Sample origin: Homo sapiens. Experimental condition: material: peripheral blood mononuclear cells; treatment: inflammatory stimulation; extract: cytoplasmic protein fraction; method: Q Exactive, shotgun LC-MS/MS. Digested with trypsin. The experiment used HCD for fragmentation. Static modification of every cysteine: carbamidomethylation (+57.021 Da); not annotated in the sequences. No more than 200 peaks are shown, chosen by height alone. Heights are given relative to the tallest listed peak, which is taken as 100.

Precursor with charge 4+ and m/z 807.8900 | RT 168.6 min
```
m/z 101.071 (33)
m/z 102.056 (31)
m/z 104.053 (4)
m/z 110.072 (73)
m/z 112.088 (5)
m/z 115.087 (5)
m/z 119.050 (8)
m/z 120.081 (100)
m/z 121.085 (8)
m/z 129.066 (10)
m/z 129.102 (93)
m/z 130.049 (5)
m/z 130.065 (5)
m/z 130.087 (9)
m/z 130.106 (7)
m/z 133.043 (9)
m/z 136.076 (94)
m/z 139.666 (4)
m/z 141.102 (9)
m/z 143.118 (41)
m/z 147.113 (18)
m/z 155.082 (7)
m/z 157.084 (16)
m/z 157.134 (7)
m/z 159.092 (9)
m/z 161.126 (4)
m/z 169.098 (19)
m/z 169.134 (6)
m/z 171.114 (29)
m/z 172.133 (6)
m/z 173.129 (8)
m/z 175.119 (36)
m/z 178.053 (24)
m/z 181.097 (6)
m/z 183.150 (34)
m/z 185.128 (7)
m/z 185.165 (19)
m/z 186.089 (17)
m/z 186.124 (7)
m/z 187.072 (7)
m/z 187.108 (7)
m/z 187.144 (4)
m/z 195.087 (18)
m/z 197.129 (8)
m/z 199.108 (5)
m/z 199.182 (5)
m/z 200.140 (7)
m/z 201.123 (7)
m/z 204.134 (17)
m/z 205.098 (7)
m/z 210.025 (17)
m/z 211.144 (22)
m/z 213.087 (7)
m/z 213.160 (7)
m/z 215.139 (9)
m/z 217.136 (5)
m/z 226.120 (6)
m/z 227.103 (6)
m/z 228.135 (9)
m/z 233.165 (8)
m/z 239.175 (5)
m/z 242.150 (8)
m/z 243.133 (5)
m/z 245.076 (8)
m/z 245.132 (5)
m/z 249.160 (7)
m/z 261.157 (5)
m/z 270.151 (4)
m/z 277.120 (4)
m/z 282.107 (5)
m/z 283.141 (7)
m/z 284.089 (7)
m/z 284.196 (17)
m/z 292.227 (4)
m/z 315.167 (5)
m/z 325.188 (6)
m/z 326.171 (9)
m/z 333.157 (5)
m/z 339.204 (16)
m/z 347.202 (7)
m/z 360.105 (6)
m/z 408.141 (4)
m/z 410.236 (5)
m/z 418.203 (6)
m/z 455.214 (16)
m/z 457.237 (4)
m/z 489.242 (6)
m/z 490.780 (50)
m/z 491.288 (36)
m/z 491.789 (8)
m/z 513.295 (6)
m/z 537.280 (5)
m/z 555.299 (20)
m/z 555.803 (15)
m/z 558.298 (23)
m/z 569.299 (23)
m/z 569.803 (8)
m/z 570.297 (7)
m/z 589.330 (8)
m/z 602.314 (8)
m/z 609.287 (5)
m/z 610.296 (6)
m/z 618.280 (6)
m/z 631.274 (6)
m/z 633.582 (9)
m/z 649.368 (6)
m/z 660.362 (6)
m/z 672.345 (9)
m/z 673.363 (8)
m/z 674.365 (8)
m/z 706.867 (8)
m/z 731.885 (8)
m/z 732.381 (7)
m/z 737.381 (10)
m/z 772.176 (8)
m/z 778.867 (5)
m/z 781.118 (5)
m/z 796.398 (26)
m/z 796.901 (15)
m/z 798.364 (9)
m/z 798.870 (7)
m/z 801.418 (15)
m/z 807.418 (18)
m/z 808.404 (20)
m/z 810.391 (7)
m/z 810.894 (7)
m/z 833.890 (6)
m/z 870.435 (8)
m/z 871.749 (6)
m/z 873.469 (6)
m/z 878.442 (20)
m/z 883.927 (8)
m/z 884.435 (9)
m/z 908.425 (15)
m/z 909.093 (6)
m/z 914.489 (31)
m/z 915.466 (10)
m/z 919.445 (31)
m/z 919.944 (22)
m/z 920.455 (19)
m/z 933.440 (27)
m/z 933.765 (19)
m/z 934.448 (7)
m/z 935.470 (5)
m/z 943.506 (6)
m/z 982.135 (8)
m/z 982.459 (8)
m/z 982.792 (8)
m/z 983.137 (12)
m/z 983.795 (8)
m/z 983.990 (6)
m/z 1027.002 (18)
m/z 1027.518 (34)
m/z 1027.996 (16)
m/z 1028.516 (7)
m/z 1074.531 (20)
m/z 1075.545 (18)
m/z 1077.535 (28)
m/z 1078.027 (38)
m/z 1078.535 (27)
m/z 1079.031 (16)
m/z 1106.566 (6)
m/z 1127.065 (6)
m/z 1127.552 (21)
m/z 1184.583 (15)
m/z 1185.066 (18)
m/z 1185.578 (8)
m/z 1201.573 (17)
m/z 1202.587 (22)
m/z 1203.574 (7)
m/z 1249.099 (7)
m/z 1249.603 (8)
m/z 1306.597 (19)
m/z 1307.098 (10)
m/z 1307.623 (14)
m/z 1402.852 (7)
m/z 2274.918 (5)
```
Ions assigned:
y1	175.119
y5	558.298
y6	672.345
y14^2+	810.391
y15^2+	883.927
y16^2+	919.445
y19^2+	1077.535
y20^2+	1127.065
y21^2+	1184.583
y22^2+	1249.099
y23^2+	1306.597
y25^3+	933.440
b2	171.114
b3	284.196
b19^2+	1027.002
b15-H2O^2+	796.398
a2	143.118
int(LNP)	325.188
int(DED)	360.105
imm Q	101.071
imm E	102.056
imm R-NH3	112.088
imm F	120.081
imm F 13C	121.085
b15-H2O^2+ 13C	796.901
y14^2+ 13C	810.894
y15^2+ 13C	884.435
y16^2+ 13C	919.944
y19^2+ 13C	1078.027
y19^2+ 13C2	1078.535
y19^2+ 13C3	1079.031
y22^2+ 13C	1249.603
y23^2+ 13C	1307.098
Best match: IGIFGQ[Deamidated]DEDVTSKAFTGREFDELNPSAQR, probability 0.70; else IGIFGQDEDVTSKAFTGREFDELNPSAQR picked at isotope +1, probability 0.30
Deamidation and a 13C precursor both add about 1 Da.
Protein match: Sarcoplasmic/endoplasmic reticulum calcium ATPase 2 (ATP2A2, P16615); Position in protein: 638-666